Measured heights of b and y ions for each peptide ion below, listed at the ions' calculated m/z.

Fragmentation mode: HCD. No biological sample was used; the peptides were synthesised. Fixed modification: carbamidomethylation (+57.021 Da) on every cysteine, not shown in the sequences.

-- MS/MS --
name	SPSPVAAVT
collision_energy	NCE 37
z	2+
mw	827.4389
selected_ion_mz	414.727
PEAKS
120.066 1.00 [y1]
185.092 0.32 [b2]
219.134 0.07 [y2]
272.124 0.14 [b3]
369.177 0.06 [b4]
468.245 0.15 [b5]
539.282 0.21 [b6]
610.320 0.11 [b7]

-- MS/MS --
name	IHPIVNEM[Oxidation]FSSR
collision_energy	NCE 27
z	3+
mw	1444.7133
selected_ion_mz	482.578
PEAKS
175.119 0.06 [y1]
248.629 0.06 [y4++]
251.150 0.78 [b2]
262.151 0.11 [y2]
322.147 0.08 [y5++]
337.703 0.04 [b6++]
348.203 0.03 [b3]
349.183 0.49 [y3]
386.668 0.04 [y6++]
402.224 0.07 [b7++]
443.690 0.02 [y7++]
461.287 0.16 [b4]
475.742 0.05 [b8++]
493.224 0.01 [y8++]
496.251 1.00 [y4]
549.276 0.02 [b9++]
549.766 0.01 [y9++]
560.355 0.19 [b5]
598.292 0.17 [y10++]
643.287 0.23 [y5]
674.398 0.22 [b6]
772.329 0.07 [y6]
803.441 0.22 [b7]
886.372 0.08 [y7]
950.476 0.06 [b8]
985.441 0.08 [y8]
1098.525 0.01 [y9]

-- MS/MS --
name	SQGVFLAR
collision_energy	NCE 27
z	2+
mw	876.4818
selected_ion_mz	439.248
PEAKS
175.119 0.04 [y1]
216.098 0.31 [b2]
246.156 0.04 [y2]
253.658 0.01 [y4++]
273.119 0.11 [b3]
303.192 0.01 [y5++]
359.240 0.06 [y3]
372.188 0.02 [b4]
395.732 0.01 [y7++]
506.309 0.33 [y4]
519.256 0.01 [b5]
605.377 0.09 [y5]
662.398 1.00 [y6]
790.457 0.01 [y7]

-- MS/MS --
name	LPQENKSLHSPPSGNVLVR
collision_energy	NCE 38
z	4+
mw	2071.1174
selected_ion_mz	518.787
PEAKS
175.119 0.37 [y1]
194.139 0.02 [y3++]
211.144 0.05 [b2]
243.674 0.01 [y4++]
274.187 0.51 [y2]
339.203 0.04 [b3]
387.271 1.00 [y3]
411.219 0.01 [b11+++]
421.248 0.02 [y8++]
468.245 0.06 [b4]
469.775 0.06 [y9++]
486.340 0.24 [y4]
524.283 0.02 [b9++]
567.799 0.05 [b10++]
582.288 0.02 [b5]
600.383 0.08 [y5]
616.325 0.06 [b11++]
657.404 0.10 [y6]
710.383 0.03 [b6]
736.878 0.03 [b14++]
744.436 0.08 [y7]
793.900 0.06 [b15++]
797.415 0.04 [b7]
841.489 0.10 [y8]
910.499 0.01 [b8]
938.542 0.05 [y9]
1025.574 0.01 [y10]
1047.558 0.03 [b9]
1134.590 0.08 [b10]

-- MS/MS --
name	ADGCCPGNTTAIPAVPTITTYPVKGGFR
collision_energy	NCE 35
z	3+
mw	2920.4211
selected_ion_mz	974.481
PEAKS
175.119 0.08 [y1]
187.071 0.09 [b2]
244.093 0.08 [b3]
379.209 0.03 [y3]
380.727 0.09 [y7++]
404.123 0.21 [b4]
436.230 0.17 [y4]
462.259 0.06 [y8++]
512.782 0.02 [y9++]
563.306 0.09 [y10++]
564.154 0.12 [b5]
564.325 0.13 [y5]
619.848 0.08 [y11++]
663.394 0.05 [y6]
670.372 0.05 [y12++]
718.228 0.03 [b7]
718.898 0.58 [y13++]
760.446 0.88 [y7]
768.433 0.06 [y14++]
832.271 0.06 [b8]
852.478 0.12 [y16++]
909.020 0.01 [y17++]
923.510 0.31 [y8]
933.319 0.04 [b9]
1024.557 0.29 [y9]
1034.367 0.02 [b10]
1105.404 0.11 [b11]
1125.605 0.50 [y10]
1218.488 0.11 [b12]
1238.689 0.11 [y11]
1339.737 0.10 [y12]
1436.790 1.00 [y13]
1535.858 0.03 [y14]
1606.895 0.03 [y15]
1703.948 0.32 [y16]

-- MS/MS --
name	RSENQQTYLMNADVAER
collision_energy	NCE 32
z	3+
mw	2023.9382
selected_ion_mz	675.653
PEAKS
175.119 0.28 [y1]
304.162 0.05 [y2]
308.146 0.13 [b5++]
372.175 0.06 [b6++]
373.183 0.11 [b3]
375.199 0.11 [y3]
422.699 0.21 [b7++]
474.267 0.43 [y4]
487.226 0.17 [b4]
589.294 0.39 [y5]
615.284 0.29 [b5]
660.331 0.33 [y6]
718.833 0.06 [b12++]
743.343 0.24 [b6]
774.374 1.00 [y7]
844.391 0.35 [b7]
905.415 0.83 [y8]
1007.454 0.55 [b8]
1018.499 0.31 [y9]
1120.538 0.30 [b9]
1181.562 0.21 [y10]
1282.610 0.07 [y11]

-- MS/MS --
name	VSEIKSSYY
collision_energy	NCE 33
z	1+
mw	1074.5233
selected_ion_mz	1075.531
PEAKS
187.108 0.14 [b2]
316.150 1.00 [b3]
345.145 0.05 [y2]
429.234 0.35 [b4]
557.329 0.09 [b5]
644.361 0.47 [b6]
647.304 0.62 [y5]
731.393 0.19 [b7]
760.388 0.16 [y6]
889.430 0.04 [y7]
894.457 0.13 [b8]
976.462 0.03 [y8]

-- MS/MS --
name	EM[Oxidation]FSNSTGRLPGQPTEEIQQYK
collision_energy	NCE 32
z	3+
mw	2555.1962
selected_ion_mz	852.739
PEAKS
147.113 0.23 [y1]
277.085 0.69 [b2]
310.176 0.38 [y2]
424.154 0.11 [b3]
438.235 0.20 [y3]
566.293 0.36 [y4]
568.285 0.17 [y9++]
679.377 0.22 [y5]
808.420 0.26 [y6]
872.455 0.17 [y15++]
922.979 0.17 [y16++]
937.463 0.29 [y7]
966.495 0.35 [y17++]
1023.516 0.30 [y18++]
1038.510 0.30 [y8]
1067.032 0.32 [y19++]
1135.563 1.00 [y9]
1140.566 0.57 [y20++]
1417.696 0.19 [y12]
1844.950 0.13 [y16]

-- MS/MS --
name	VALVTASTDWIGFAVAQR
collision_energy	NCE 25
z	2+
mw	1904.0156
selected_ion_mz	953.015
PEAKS
171.113 0.10 [b2]
175.119 0.06 [y1]
284.197 0.57 [b3]
303.178 0.08 [y2]
374.215 0.34 [y3]
383.265 0.19 [b4]
473.283 0.17 [y4]
484.313 0.11 [b5]
544.320 0.22 [y5]
555.350 0.15 [b6]
642.382 0.04 [b7]
691.389 0.19 [y6]
743.430 0.02 [b8]
748.410 1.00 [y7]
761.886 0.03 [y14++]
811.420 0.04 [y15++]
858.457 0.12 [b9]
861.494 0.36 [y8]
867.962 0.02 [y16++]
1044.536 0.12 [b10]
1047.573 0.39 [y9]
1157.620 0.10 [b11]
1162.600 0.42 [y10]
1214.642 0.03 [b12]
1263.648 0.40 [y11]
1350.680 0.85 [y12]
1361.710 0.03 [b13]
1421.717 0.52 [y13]
1432.747 0.03 [b14]
1522.765 0.96 [y14]
1531.816 0.02 [b15]
1621.833 0.13 [y15]
1734.917 0.02 [y16]

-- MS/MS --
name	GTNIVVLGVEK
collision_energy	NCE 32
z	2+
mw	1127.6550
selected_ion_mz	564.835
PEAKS
147.113 0.05 [y1]
159.076 0.08 [b2]
273.119 0.32 [b3]
276.155 0.13 [y2]
322.703 0.01 [y6++]
375.224 0.05 [y3]
386.203 0.14 [b4]
432.245 0.28 [y4]
485.272 0.04 [b5]
545.329 0.31 [y5]
584.340 0.02 [b6]
644.398 0.56 [y6]
697.424 0.01 [b7]
743.466 1.00 [y7]
754.446 0.01 [b8]
856.550 0.16 [y8]
970.593 0.10 [y9]

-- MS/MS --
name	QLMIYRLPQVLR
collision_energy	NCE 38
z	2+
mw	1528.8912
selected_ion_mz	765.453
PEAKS
175.119 1.00 [y1]
242.150 0.61 [b2]
288.203 0.09 [y2]
373.190 0.42 [b3]
387.271 0.05 [y3]
459.765 0.01 [b7++]
486.274 0.07 [b4]
508.292 0.02 [b8++]
515.330 0.02 [y4]
522.819 0.03 [y8++]
572.321 0.02 [b9++]
579.361 0.06 [y9++]
612.383 0.56 [y5]
621.855 0.02 [b10++]
644.882 0.08 [y10++]
678.397 0.02 [b11++]
701.424 0.04 [y11++]
725.467 0.36 [y6]
805.439 0.17 [b6]
881.568 0.02 [y7]
918.523 0.08 [b7]
1044.631 0.04 [y8]
1143.634 0.11 [b9]
1242.703 0.13 [b10]
1288.756 0.02 [y10]
1355.787 0.13 [b11]